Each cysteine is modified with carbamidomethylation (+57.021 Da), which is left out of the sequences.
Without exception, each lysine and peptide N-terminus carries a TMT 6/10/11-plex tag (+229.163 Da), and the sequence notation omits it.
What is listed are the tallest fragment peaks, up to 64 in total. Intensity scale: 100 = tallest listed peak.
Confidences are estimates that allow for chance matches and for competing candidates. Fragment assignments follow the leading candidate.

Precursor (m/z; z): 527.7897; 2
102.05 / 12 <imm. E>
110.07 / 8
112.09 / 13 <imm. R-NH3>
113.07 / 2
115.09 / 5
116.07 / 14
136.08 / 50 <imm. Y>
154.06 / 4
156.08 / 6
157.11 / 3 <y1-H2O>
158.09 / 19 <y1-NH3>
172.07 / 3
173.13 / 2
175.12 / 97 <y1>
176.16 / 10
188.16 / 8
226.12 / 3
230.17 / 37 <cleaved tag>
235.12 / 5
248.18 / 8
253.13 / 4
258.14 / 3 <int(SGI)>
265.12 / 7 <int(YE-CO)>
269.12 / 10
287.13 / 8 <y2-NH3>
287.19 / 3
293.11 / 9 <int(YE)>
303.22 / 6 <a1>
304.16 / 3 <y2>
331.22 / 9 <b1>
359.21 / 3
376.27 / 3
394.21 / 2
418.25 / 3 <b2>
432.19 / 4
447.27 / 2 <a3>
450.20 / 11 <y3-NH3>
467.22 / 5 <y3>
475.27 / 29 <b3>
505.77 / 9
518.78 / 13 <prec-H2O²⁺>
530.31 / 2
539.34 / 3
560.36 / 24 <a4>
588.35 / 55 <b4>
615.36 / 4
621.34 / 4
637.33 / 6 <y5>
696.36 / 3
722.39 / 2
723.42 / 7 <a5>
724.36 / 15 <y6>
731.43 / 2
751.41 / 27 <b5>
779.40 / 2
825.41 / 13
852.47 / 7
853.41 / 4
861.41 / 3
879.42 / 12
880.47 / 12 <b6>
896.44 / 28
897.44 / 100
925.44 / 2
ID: TSGIYER [0.99]
Formula: C43[13C]4H76N11[15N]O15
Monoisotopic mass: 1053.5658 Da
Mass error: -0.9 ppm
Bonds covered: 6 of 6
Protein's organism: Nematostella vectensis
Order not shown by the fragments: none

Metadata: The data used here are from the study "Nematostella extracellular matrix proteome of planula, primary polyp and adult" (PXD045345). The sample originates from Nematostella vectensis. The sample: material: decellularized mesoglea (extracellular matrix). Proteolysis: trypsin. The instrument in this experiment was Q Exactive.